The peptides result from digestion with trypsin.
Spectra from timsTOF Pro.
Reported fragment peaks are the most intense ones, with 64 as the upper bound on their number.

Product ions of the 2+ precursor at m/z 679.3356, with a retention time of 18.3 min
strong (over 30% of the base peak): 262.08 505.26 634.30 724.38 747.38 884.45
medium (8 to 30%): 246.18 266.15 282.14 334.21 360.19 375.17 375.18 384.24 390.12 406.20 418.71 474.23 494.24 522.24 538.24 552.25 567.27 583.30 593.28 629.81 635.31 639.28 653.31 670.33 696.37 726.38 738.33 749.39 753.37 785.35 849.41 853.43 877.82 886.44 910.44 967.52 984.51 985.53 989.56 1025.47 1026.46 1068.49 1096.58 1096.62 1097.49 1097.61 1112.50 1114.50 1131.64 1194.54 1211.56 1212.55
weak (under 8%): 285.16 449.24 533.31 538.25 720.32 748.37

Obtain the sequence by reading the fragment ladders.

Neutral precursor mass: 1356.657 Da, from m/z 679.3356 at charge 2+.

Here is the y series, read from the C-terminus and starting from water plus a proton (19.018):
y2 246.18: +227.16 = a gap that may be K + V (this step gives no order)
y? 505.26: +259.08 = a gap that may be C(+57.02) + V, or M + Q (this step gives no order)
y? 634.30: +129.04 = E
y? 747.38: +113.08 = L/I
y? 884.45: +137.07 = H
Mass difference, last y ion to MH+: 473.21 = unidentified residues

b ions: N-terminus first, starting mass one proton (1.007):
b2 262.08: +261.07 = a gap that may be C(+57.02) + T, or M(+15.99) + N (this step gives no order)
b3 375.17: +113.09 = L/I
b4 474.23: +99.06 = V
b6 724.38: +250.15 = a gap that may be H + L/I (this step gives no order)
b7 853.43: +129.05 = E
b8 910.44: +57.01 = G
b9 1025.47: +115.03 = D
b10 1112.50: +87.03 = S
b11 1211.56: +99.06 = V
Delta mass, final b ion to full peptide (MH+ minus water): 128.09 = K

Reading, N- to C-terminus: (261.07 Da)LVHLEGDSVK (unresolved stretches are given as masses). L is written for L/I.

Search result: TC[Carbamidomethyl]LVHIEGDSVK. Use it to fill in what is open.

The gap of 261.07 is TC[Carbamidomethyl], calculated 261.078.
Whole peptide: calculated 1356.671 Da, measured 1356.657.

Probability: 99%
Fragment matches: 246.18 [y2+], 262.08 [b2+], 375.17 [b3+], 474.23 [b4+], 505.26 [y5+], 593.28 [b5-H2O+], 634.30 [y6+], 670.33 [precursor-H2O++], 724.38 [b6+], 747.38 [y7+], 853.43 [b7+], 884.45 [y8+], 910.44 [b8+], 1025.47 [b9+], 1096.58 [y10+], 1112.50 [b10+], 1211.56 [b11+]